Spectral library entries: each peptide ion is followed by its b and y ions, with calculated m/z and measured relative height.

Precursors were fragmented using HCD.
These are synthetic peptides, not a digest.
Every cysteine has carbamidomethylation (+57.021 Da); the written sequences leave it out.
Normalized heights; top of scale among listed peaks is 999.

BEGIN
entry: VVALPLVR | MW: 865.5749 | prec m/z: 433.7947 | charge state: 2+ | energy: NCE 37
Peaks
[175.119, 340] <y1>
[199.144, 639] <b2>
[242.666, 90] <y4 2+>
[270.181, 220] <b3>
[274.187, 60] <y2>
[387.271, 50] <y3>
[484.324, 729] <y4>
[597.408, 160] <y5>
[668.445, 999] <y6>
[767.514, 120] <y7>
END

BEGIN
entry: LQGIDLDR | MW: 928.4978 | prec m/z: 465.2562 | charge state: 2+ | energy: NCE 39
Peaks
[175.119, 669] <y1>
[242.150, 150] <b2>
[290.146, 110] <y2>
[299.171, 80] <b3>
[403.230, 619] <y3>
[518.257, 340] <y4>
[631.341, 90] <y5>
[688.362, 999] <y6>
[816.421, 70] <y7>
END

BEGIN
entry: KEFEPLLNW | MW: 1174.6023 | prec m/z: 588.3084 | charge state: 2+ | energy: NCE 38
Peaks
[205.097, 899] <y1>
[258.145, 240] <b2>
[267.632, 20] <b4 2+>
[316.158, 30] <b5 2+>
[319.140, 460] <y2>
[405.213, 200] <b3>
[432.224, 30] <y3>
[534.256, 859] <b4>
[631.309, 330] <b5>
[642.361, 70] <y5>
[744.393, 999] <b6>
[857.477, 410] <b7>
[971.520, 120] <b8>
END

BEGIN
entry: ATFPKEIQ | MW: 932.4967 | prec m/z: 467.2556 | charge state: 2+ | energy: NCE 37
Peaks
[147.076, 629] <y1>
[173.092, 320] <b2>
[260.160, 110] <y2>
[307.679, 180] <y5 2+>
[320.160, 20] <b3>
[381.213, 50] <y6 2+>
[389.203, 30] <y3>
[517.298, 230] <y4>
[614.351, 999] <y5>
[674.351, 120] <b6>
[761.419, 180] <y6>
[787.435, 30] <b7>
END

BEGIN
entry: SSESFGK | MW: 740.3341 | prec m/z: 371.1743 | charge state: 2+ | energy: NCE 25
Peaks
[147.113, 250] <y1>
[175.071, 380] <b2>
[204.134, 300] <y2>
[304.114, 30] <b3>
[327.658, 90] <y6 2+>
[351.203, 200] <y3>
[438.235, 599] <y4>
[567.277, 999] <y5>
[654.309, 629] <y6>
END